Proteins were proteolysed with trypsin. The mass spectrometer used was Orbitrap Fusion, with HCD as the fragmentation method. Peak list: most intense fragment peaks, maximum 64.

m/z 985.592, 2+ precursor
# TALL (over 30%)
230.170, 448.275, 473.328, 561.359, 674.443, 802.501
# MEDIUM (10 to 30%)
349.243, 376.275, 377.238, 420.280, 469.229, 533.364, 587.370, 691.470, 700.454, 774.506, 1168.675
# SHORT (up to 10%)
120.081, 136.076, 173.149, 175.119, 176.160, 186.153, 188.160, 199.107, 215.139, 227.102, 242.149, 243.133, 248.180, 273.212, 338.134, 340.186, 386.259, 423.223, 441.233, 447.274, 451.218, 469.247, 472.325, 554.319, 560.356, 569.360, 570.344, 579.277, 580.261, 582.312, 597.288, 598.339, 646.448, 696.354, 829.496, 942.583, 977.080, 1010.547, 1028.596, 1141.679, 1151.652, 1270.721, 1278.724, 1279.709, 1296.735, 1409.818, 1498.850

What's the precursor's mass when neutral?
By the relation M = (m/z − 1.00728) × 2, M is 1969.169 Da.

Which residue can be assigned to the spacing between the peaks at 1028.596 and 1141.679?
Gap 113.083: leucine or isoleucine (L/I), residue mass 113.084.

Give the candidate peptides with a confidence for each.
[TMT6plex]-FALLQPELEINPK[TMT6plex]
Reliability: high

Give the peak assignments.
m/z 120.081: imm F
m/z 199.107: internal PE-CO
m/z 215.139: internal EL-CO
m/z 227.102: internal PE
m/z 230.170: tag ion
m/z 242.149: internal LQ
m/z 243.133: internal EL
m/z 340.186: internal PEL
m/z 349.243: a(1)
m/z 376.275: y(1)
m/z 377.238: b(1)
m/z 420.280: a(2)
m/z 448.275: b(2)
m/z 469.229: internal PELE
m/z 473.328: y(2)
m/z 533.364: a(3)
m/z 561.359: b(3)
m/z 569.360: y(3)-H2O
m/z 570.344: y(3)-NH3
m/z 582.312: internal PELEI
m/z 587.370: y(3)
m/z 646.448: a(4)
m/z 674.443: b(4)
m/z 696.354: internal PELEIN
m/z 700.454: y(4)
m/z 774.506: a(5)
m/z 802.501: b(5)
m/z 829.496: y(5)
m/z 942.583: y(6)
m/z 977.080: precursor-NH3^2
m/z 1028.596: b(7)
m/z 1141.679: b(8)
m/z 1151.652: y(8)-NH3
m/z 1168.675: y(8)
m/z 1270.721: b(9)
m/z 1278.724: y(9)-H2O
m/z 1279.709: y(9)-NH3
m/z 1296.735: y(9)
m/z 1409.818: y(10)

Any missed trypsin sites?
No missed cleavages.

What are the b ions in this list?
b1, b2, b3, b4, b5, b7, b8 and b9.

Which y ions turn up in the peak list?
y1, y2, y3, y4, y5, y6, y8, y9 and y10.

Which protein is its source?
Heat shock protein 75 kDa, mitochondrial (Trap1, A1Z6L9), residues 622 to 634.